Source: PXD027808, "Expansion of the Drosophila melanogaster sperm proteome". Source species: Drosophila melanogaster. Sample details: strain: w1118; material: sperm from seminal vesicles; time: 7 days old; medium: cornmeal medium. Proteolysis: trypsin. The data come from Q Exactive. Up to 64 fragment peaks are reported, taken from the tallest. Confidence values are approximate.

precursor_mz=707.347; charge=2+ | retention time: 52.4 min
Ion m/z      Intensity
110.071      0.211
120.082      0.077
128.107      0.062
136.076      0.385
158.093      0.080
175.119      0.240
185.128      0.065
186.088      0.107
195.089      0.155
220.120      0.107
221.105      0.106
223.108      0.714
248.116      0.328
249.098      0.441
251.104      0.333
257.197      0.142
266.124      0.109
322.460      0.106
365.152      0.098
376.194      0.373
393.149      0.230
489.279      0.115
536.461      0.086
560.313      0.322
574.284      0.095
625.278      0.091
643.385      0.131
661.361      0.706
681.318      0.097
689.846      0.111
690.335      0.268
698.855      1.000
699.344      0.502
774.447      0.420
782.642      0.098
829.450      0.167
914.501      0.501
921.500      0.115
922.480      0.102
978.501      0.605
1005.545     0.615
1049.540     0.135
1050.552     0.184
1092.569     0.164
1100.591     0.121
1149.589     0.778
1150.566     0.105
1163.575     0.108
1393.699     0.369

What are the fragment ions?
175.119 [y1 +R], 376.194 [y3 +SN], 489.279 [y4 +L], 560.313 [y5 +A], 661.361 [y6 +T], 774.447 [y7 +L], 978.501 [y9 +GM[+15.9949]], 1049.540 [y10 +A], 1163.575 [y11 +N], 251.104 [b2 +SY], 365.152 [b3 +N], 158.093 [y1-NH3], 914.501 [y9-CH4SO], 223.108 [a2], 136.076 [imm(Y)]

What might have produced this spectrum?
SYNAGM[+15.9949]LTALSNR, probable